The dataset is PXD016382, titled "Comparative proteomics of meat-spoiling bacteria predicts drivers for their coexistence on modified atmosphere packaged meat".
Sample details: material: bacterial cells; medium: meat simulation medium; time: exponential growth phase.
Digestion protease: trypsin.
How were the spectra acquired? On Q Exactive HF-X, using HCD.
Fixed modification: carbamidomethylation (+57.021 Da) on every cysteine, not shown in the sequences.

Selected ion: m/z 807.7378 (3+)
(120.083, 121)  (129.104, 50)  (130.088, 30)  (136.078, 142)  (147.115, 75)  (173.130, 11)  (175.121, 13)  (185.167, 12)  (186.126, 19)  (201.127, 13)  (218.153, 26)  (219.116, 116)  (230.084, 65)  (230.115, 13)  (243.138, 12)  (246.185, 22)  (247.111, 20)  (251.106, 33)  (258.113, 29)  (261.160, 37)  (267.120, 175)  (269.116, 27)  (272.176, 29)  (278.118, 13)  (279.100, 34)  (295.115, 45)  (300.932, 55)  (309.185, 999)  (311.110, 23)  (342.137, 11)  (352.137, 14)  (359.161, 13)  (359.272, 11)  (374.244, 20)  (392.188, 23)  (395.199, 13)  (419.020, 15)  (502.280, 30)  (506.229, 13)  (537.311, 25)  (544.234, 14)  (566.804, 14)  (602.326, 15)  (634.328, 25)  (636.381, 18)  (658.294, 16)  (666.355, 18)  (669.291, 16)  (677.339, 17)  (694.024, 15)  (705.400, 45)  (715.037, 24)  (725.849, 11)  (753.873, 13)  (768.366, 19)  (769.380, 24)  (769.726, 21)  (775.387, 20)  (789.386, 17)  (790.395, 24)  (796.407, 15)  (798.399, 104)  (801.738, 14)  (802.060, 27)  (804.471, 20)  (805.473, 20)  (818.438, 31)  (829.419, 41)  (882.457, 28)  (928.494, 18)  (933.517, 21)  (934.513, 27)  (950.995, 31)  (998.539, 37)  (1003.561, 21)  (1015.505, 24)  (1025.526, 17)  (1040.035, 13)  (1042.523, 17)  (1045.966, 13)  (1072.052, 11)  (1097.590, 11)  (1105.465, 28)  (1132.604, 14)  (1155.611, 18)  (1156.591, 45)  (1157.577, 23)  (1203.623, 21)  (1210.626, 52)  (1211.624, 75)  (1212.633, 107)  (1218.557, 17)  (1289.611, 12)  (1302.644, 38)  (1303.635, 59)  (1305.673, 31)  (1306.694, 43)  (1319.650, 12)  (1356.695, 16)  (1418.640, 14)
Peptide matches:
1) DYLEHFENGLAEGKTEEQIAK (prob. 99%)
Theoretical neutral mass: 2420.1496 Da | Mass error: +17.3 ppm | Bond coverage: 12 of 20 | Protein match: DUF1700 domain-containing protein (RAK27_15335, A0AAW9JWM1) | Protein positions: 28-48 | Organism: Carnobacterium maltaromaticum | Observed mass: 2420.192 Da | Order not shown by the fragments: D1-Y2, F6-G9, G13-K14, T15-Q18
Ion assignments: 147.12 y1 | 218.15 y2 | 818.44 y7 | 1003.56 y9 | 502.28 y9++ | 1132.60 y10 | 566.80 y10++ | 1203.62 y11 | 602.33 y11++ | 882.46 y16++ | 951.00 y17++ | 1015.51 y18++ | 677.34 y18+++ | 1072.05 y19++ | 715.04 y19+++ | 279.10 b2 | 392.19 b3 | 658.29 b5 | 1105.47 b9 | 1218.56 b10 | 1289.61 b11 | 1418.64 b12 | 1045.97 b18++ | 129.10 y1-H2O | 130.09 y1-NH3 | 201.13 y2-NH3 | 1356.70 y13-NH3 | 544.23 b9-H2O++ | 251.11 a2 | 801.74 prec-H2O+++ | 802.06 prec-NH3+++ | 258.11 int AEG | 120.08 imm(F) | 136.08 imm(Y)